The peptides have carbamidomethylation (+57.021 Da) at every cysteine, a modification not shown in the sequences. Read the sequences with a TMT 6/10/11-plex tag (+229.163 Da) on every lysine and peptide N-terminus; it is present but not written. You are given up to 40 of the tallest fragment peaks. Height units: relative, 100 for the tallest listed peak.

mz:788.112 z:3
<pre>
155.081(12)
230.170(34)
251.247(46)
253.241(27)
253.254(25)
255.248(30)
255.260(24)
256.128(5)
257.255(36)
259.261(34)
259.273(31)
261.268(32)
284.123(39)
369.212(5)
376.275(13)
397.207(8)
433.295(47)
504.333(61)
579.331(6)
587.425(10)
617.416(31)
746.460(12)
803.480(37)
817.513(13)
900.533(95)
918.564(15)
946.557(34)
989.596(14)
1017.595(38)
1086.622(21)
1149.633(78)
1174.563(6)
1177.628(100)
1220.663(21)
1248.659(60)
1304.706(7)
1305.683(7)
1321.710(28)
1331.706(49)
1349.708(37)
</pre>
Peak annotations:
  376.28 y1 +K
  433.30 y2 +G
  504.33 y3 +A
  617.42 y4 +L
  746.46 y5 +E
  803.48 y6 +G
  900.53 y7 +P
  587.43 b1 +K
  817.51 b3 +TE
  946.56 b4 +E
  1017.60 b5 +A
  1177.63 b6 +C
  1248.66 b7 +A
  1349.71 b8 +T
  1331.71 b8-H2O
  918.56 a4
  989.60 a5
  1149.63 a6
  1220.66 a7
  1321.71 a8
  155.08 int(PG)
  284.12 int(PGE)
  369.21 int(TLPG)
  397.21 int(LPGE)
  230.17 intact tag
Candidate peptides:
#1 KTEEACATLPGELAGK: confident
Modified residues: only the fixed ones | Calculated monoisotopic mass: 2361.3182 Da | Cleavages seen: 14 of 15 | Organism: Mytilus galloprovincialis

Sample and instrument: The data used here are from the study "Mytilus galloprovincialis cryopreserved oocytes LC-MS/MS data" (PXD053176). Sample: Mytilus galloprovincialis. The sample: material: oocytes; multiplexed conditions: seawater control, DMSO 1.5 M, ethylene glycol 1.5 M, each cryoprotectant with flash freezing or monitored slow freezing; fraction: 5. Enzymatic digestion was performed using trypsin. The instrument used was LTQ Orbitrap Elite.